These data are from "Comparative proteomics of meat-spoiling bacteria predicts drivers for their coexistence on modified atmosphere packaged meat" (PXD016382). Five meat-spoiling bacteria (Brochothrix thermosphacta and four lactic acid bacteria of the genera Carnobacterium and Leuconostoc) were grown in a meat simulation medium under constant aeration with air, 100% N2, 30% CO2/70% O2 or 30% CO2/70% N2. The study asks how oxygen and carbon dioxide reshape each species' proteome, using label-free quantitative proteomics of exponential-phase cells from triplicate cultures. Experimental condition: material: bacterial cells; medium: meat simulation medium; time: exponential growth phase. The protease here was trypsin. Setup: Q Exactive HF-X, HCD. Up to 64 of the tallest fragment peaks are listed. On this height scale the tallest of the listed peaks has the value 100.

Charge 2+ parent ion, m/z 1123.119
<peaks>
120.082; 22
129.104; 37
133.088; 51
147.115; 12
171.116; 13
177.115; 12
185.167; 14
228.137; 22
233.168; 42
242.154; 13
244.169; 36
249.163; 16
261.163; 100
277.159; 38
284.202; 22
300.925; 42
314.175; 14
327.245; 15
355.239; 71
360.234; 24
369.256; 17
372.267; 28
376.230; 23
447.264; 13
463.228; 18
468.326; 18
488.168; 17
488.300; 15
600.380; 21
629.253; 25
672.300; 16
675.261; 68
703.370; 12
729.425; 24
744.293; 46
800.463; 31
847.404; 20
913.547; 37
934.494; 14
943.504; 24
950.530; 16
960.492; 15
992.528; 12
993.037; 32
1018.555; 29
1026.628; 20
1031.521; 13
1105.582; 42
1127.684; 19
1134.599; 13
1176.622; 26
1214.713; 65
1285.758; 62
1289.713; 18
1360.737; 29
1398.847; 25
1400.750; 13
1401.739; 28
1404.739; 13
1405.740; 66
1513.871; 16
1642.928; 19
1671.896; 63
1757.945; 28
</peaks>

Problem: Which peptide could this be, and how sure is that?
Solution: LFVQDEDLASTILAELDKPK
Estimated confidence: confident, 99%

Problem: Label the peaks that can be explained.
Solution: 147.115 y1 +K; 244.169 y2 +P; 372.267 y3 +K; 600.380 y5 +LD; 729.425 y6 +E; 800.463 y7 +A; 913.547 y8 +L; 1026.628 y9 +I; 1127.684 y10 +T; 1214.713 y11 +S; 1285.758 y12 +A; 1398.847 y13 +L; 1513.871 y14 +D; 1642.928 y15 +E; 1757.945 y16 +D; 943.504 y17++ +Q; 993.037 y18++ +V; 261.163 b2 +LF; 360.234 b3 +V; 847.404 b7; 1031.521 b9 +LA; 129.104 y1-H2O; 355.239 y3-NH3; 934.494 y17-H2O++; 992.528 b18-H2O++; 233.168 a2; 228.137 internal VQ; 314.175 internal LAE; 488.168 internal QDED; 120.082 imm. F

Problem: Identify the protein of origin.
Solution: Glycosyltransferase family 4 protein (RAK27_07640, A0AAW9K0Y7, Carnobacterium maltaromaticum), residues 324 to 343.

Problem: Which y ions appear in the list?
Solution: y1, y2, y3, y5, y6, y7, y8, y9, y10, y11, y12, y13, y14, y15, y16, y17 and y18.